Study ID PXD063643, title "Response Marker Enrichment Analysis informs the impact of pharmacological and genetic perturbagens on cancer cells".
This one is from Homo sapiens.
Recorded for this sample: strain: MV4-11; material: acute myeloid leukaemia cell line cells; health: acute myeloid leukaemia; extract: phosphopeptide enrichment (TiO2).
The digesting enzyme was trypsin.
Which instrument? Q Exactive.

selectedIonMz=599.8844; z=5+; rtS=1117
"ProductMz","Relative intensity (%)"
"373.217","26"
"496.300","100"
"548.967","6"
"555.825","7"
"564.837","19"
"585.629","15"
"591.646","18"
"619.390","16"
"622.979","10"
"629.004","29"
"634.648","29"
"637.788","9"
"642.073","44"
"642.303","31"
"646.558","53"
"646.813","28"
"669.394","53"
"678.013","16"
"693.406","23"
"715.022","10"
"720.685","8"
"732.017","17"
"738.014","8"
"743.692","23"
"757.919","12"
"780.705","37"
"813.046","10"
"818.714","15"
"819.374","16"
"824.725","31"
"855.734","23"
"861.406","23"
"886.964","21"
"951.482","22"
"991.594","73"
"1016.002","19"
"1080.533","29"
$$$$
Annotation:
669.39 y6
991.59 y9
496.30 y9^2
564.84 y10^2
693.41 y12^2
757.92 y13^2
886.96 y15^2
591.65 y15^3
951.48 y16^2
634.65 y16^3
1016.00 y17^2
1080.53 y18^2
720.69 y18^3
555.83 y10-H2O^2
619.39 internal PPKPAK
What it could be:
#1 ALIQDQS[Phospho]EEEEEEEKHPPKPAKPEK	high
PTMs: phosphorylation on S7; Calculated monoisotopic mass: 2994.3859 Da; Neutral mass: 2994.386 Da; Peptide ends: one end was not made by the enzyme